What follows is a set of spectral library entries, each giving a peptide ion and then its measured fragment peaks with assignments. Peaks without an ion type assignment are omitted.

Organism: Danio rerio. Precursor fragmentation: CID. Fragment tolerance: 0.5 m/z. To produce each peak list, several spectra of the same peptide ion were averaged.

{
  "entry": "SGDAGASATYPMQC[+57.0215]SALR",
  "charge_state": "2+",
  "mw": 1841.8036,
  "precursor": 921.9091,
  "mz": [370.20, 459.20, 528.40, 599.20, 606.40, 617.40, 700.40, 718.40, 863.40, 864.40, 881.40, 913.00, 960.60, 962.60, 963.40, 1125.60, 1126.60, 1226.60, 1227.60, 1297.60, 1298.60, 1384.60, 1537.60, 1650.80],
  "RelativeIntensity": [4, 4, 6, 5, 8, 6, 7, 5, 38, 16, 19, 15, 4, 100, 52, 24, 17, 21, 13, 5, 5, 11, 8, 4],
  "ion": ["b5-H2O", "b6", "b7-H2O", "b8-H2O", "y5", "b8", "b9-H2O", "b9", "b10-H2O", "b10-H2O 13C", "b10", "p-H2O(2+)", "b11-H2O", "y8", "y8 13C", "y9", "y9 13C", "y10", "y10 13C", "y11", "y11 13C", "y12", "b16-H2O", "b17-H2O"]
}
Posterior probability: 99%